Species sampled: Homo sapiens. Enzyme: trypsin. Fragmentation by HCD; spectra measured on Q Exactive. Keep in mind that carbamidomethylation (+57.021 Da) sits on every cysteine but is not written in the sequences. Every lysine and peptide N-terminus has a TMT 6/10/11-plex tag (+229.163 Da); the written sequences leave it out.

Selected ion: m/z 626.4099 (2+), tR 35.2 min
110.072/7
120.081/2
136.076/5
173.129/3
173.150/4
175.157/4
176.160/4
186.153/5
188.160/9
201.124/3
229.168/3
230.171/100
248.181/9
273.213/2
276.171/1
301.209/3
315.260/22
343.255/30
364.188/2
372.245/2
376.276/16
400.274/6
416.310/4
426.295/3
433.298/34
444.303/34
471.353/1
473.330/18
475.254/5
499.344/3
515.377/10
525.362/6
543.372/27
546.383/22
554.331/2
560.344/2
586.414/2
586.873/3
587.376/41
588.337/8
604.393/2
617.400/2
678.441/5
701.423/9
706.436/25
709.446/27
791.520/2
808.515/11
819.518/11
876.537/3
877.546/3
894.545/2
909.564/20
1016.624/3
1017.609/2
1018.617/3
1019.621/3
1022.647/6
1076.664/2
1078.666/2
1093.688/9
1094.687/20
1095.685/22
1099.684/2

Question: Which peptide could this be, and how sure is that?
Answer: LTVYLGK (very strong, 99%)

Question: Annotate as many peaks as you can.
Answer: 136.076 (Y immonium), 173.129 (internal TV-CO), 201.124 (internal TV), 230.171 (cleaved tag), 315.260 (a1), 343.255 (b1), 364.188 (internal TVY), 376.276 (y1), 416.310 (a2), 426.295 (b2-H2O), 433.298 (y2), 444.303 (b2), 515.377 (a3), 525.362 (b3-H2O), 543.372 (b3), 546.383 (y3), 617.400 (precursor-H2O++), 678.441 (a4), 706.436 (b4), 709.446 (y4), 791.520 (a5), 808.515 (y5), 819.518 (b5), 876.537 (b6), 909.564 (y6)

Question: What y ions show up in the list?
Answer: y1, y2, y3, y4, y5 and y6.